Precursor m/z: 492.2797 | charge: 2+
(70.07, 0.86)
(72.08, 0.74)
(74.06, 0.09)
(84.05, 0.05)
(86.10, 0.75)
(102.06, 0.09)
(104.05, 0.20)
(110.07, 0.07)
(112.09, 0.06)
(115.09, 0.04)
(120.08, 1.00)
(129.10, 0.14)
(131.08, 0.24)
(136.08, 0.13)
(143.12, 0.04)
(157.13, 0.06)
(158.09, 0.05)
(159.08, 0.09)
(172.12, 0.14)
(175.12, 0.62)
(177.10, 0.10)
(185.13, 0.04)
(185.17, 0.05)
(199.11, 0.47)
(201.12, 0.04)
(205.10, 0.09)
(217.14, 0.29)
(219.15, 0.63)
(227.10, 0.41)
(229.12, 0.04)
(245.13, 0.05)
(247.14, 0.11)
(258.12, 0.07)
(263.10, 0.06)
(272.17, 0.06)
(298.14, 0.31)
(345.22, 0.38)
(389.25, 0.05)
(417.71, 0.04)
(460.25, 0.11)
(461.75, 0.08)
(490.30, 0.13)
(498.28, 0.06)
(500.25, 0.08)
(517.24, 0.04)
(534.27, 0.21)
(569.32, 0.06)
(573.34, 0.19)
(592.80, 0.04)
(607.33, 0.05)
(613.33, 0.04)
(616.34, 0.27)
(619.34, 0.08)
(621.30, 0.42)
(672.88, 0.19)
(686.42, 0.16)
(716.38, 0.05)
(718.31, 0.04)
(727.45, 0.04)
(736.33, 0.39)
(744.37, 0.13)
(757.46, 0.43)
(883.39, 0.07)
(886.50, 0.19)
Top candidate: PEALLDGIR, probability 0.99
Calculated mass: 982.5447 Da | Bond coverage: 7 of 8 | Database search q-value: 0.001 | Protein match: Acyl-CoA transferases/carnitine dehydratase (FRAAL4675, Q0RGR9) | Location: 17-25 | Protein's organism: Frankia alni | Neutral mass: 982.545 Da | Stretches of unproven order: G7-I8
Annotated peaks: 175.12 = y1, 345.22 = y3, 460.25 = y4, 573.34 = y5, 686.42 = y6, 757.46 = y7, 886.50 = y8, 227.10 = b2, 298.14 = b3, 158.09 = y1-NH3, 199.11 = a2, 157.13 = AL-CO internal, 185.13 = AL internal, 201.12 = LD-CO internal, 229.12 = LD internal, 70.07 = imm P, 84.05 = imm E-H2O, 86.10 = imm L/I, 102.06 = imm E, 112.09 = imm R-NH3

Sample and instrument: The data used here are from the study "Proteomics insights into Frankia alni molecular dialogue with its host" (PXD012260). The biological source of the sample is Frankia alni ACN14a. Conditions of this sample: strain: ACN14a. The enzyme used for digestion was trypsin. Source instrument: Q Exactive.